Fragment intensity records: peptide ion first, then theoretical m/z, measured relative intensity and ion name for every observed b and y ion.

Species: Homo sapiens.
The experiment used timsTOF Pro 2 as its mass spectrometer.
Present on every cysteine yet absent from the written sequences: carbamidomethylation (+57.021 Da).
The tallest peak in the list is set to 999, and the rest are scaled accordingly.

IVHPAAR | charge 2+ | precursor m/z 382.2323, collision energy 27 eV
213.160	151	b2
317.193	106	y3
350.219	238	b3
414.246	999	y4
447.271	26	b4
518.309	85	b5
551.305	212	y5

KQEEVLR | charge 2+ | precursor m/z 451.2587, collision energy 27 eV
257.161	355	b2
288.203	218	y2
386.203	185	b3
387.271	563	y3
515.246	185	b4
516.314	275	y4
614.314	251	b5
645.357	999	y5
727.398	109	b6
773.415	805	y6

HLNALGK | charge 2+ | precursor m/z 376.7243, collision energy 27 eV
251.150	489	b2
317.218	460	y3
365.193	999	b3
388.255	295	y4
436.230	776	b4
502.298	194	y5
549.314	503	b5
606.336	230	b6
615.382	230	y6

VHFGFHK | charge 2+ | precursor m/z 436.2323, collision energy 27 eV
237.135	156	b2
284.172	354	y2
384.203	229	b3
431.240	35	y3
441.224	205	b4
488.262	350	y4
588.293	76	b5
635.330	999	y5
725.352	160	b6
772.389	291	y6

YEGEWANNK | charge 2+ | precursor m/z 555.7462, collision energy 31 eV
261.156	135	y2
293.113	149	b2
350.135	621	b3
375.199	270	y3
446.236	297	y4
632.315	851	y5
665.257	338	b5
818.379	999	y7
947.422	526	y8

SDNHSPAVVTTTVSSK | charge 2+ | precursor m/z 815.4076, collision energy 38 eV
541.200	999	b5
622.341	500	y6
709.290	500	b7
808.358	562	b8
907.427	270	b9
992.562	520	y10
1008.474	208	b10

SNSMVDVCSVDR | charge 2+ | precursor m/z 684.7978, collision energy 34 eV
202.082	382	b2
289.114	447	b3
290.146	97	y2
389.214	81	y3
420.155	544	b4
476.246	374	y4
519.223	536	b5
634.250	187	b6
636.277	999	y5
733.319	187	b7
735.345	398	y6
850.372	349	y7
949.441	390	y8
1080.481	195	y9
1167.513	333	y10
1281.556	81	y11

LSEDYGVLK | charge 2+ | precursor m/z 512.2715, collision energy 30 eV
260.197	429	y2
359.265	422	y3
416.287	414	y4
579.350	252	y5
694.377	614	y6
823.420	281	y7
910.452	999	y8

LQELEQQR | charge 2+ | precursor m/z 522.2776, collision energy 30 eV
242.150	92	b2
371.193	283	b3
431.236	153	y3
484.277	176	b4
560.279	635	y4
613.319	66	b5
673.363	306	y5
741.378	141	b6
802.405	999	y6
930.464	153	y7

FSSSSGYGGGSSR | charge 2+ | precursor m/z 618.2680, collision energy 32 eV
235.108	190	b2
322.140	177	b3
349.183	204	y3
406.204	442	y4
409.172	143	b4
463.226	754	y5
520.247	999	y6
553.225	299	b6
683.311	503	y7
716.289	258	b7
740.332	938	y8
827.364	374	y9
914.396	530	y10
1001.428	408	y11
1088.460	75	y12

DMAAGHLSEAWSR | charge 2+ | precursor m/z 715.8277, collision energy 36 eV
262.151	601	y2
318.112	409	b3
389.149	500	b4
446.170	545	b5
448.230	818	y3
519.267	636	y4
583.229	636	b6
648.310	261	y5
696.313	420	b7
735.342	931	y6
783.345	284	b8
848.426	999	y7
983.425	500	b10
985.485	443	y8
1042.506	136	y9
1113.544	329	y10
1169.504	125	b11
1184.581	250	y11